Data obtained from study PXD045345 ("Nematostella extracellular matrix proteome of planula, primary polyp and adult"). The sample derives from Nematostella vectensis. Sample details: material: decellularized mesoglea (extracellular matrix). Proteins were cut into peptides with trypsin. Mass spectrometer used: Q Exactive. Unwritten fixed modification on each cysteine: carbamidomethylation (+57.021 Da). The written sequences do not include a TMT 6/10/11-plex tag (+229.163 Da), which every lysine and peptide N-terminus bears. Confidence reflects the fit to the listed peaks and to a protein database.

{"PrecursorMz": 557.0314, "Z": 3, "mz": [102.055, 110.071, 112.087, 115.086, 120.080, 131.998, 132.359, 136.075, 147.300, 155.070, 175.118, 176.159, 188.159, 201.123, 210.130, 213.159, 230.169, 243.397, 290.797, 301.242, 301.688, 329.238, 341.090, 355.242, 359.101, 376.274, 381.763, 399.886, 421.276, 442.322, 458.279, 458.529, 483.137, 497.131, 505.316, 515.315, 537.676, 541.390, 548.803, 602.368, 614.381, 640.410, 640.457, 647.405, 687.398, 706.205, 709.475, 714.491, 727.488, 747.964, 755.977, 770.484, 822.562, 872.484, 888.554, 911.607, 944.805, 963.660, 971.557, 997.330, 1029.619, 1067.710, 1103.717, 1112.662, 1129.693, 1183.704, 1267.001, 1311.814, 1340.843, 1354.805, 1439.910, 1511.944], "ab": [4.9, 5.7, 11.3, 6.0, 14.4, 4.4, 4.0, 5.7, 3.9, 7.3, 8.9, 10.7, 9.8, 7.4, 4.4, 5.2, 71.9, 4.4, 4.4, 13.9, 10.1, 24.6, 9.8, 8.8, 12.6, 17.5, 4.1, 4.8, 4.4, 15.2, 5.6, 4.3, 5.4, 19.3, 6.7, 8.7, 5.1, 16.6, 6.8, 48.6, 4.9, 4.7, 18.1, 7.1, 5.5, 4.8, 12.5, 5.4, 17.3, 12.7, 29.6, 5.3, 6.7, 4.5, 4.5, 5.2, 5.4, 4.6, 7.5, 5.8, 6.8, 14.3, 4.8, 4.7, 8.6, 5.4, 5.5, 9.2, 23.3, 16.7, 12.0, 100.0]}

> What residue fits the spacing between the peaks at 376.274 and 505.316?
The step is 129.042; glutamate (E) has residue mass 129.043 and matches it.

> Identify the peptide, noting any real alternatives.
VLVVSIARPEK
ID confidence: 99%

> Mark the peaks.
  376.274 y1
  505.316 y2
  602.368 y3
  301.688 y3++
  1029.619 y7
  515.315 y7++
  614.381 y9++
  1340.843 y10
  329.238 b1
  442.322 b2
  541.390 b3
  640.457 b4
  727.488 b5
  911.607 b7
  1067.710 b8
  647.405 b10++
  709.475 b5-H2O
  822.562 b6-H2O
  301.242 a1
  102.055 immonium E
  112.087 immonium R-NH3
  230.169 cleaved tag

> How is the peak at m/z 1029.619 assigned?
At m/z 1029.619 the ion is y7, which denotes the last 7 residues (SIARPEK), charge 1+.

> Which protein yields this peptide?
Uncharacterized protein (NEMVEDRAFT_v1g175175, A7SWZ6), residues 38 to 48.

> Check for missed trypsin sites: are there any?
Count: 0.